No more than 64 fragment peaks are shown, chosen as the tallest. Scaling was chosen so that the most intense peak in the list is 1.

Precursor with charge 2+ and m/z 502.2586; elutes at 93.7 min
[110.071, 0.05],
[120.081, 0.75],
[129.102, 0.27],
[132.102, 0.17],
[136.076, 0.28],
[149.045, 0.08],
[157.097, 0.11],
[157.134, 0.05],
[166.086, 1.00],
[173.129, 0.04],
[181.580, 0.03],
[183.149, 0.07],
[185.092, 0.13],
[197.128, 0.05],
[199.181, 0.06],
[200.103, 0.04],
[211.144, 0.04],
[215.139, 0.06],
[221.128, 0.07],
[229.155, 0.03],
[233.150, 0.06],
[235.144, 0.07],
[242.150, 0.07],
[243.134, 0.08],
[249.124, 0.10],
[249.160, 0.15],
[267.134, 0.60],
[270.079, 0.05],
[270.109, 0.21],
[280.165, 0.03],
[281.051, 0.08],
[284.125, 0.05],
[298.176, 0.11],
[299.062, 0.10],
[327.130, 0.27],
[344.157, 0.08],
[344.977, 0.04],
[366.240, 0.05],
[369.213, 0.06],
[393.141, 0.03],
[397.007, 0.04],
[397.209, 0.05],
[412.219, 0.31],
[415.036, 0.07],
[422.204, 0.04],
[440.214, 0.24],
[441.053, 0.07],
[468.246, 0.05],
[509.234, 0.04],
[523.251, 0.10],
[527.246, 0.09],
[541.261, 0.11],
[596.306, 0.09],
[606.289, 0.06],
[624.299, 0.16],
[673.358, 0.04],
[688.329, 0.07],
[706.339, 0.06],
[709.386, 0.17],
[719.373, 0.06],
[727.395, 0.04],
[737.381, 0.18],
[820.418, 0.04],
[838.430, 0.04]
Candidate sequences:
1. SPLPGDGITF, 0.99
Mods: none
Formula: C46H70N10O15
Calculated monoisotopic mass: 1002.5022 Da
Error: +0.4 ppm
Cleavages seen: 5 of 9
Taxon: Homo sapiens
Neutral mass: 1002.503 Da
Stretches of unproven order: S1-P2, P4-G7
Peak assignments:
y1	166.086
y2	267.134
y7	706.339
b2	185.092
b3	298.176
b7	624.299
b8	737.381
b9	838.430
y2-H2O	249.124
y7-H2O	688.329
b3-H2O	280.165
b7-H2O	606.289
b8-H2O	719.373
b9-H2O	820.418
a2	157.097
a7	596.306
a8	709.386
internal PL-CO	183.149
internal IT-H2O	197.128
internal PL	211.144
internal IT	215.139
internal PGD	270.109
internal PGDG	327.130
internal PGDGI	440.214
internal PGDGIT	541.261
Imm-F	120.081

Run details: The sample analysed here came from Homo sapiens. Sample details: clinical group: metastatic ovarian cancer; extract: HLA class I immunopeptidome. Enzyme: none (no digestion step). MS instrument: Orbitrap Eclipse | fragmentation: HCD.